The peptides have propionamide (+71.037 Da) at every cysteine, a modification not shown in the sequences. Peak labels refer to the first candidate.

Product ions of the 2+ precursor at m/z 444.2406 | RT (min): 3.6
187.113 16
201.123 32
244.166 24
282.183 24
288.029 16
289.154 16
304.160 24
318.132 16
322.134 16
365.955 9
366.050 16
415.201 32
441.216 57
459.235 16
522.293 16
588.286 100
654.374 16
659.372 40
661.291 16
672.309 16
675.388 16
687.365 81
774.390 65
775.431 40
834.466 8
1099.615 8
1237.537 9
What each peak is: y2 = 304.160 | y3 = 441.216 | y4 = 588.286 | y5 = 687.365 | y6 = 774.390 | b2 = 201.123 | b3-H2O = 282.183
First choice: ISVFHER
Confidence in the match: high
Molecular formula: C40H62N12O11 | Precursor error: +0.6 ppm | Share of listed intensity explained: 51% | Backbone bonds with an ion: 5 of 6 | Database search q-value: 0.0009 | Neutral mass: 886.467 Da

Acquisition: This one is from Dicentrarchus labrax. Experimental condition: run type: pooled QC. The protein sample was treated with trypsin for digestion. Note that the instrument was TripleTOF 5600.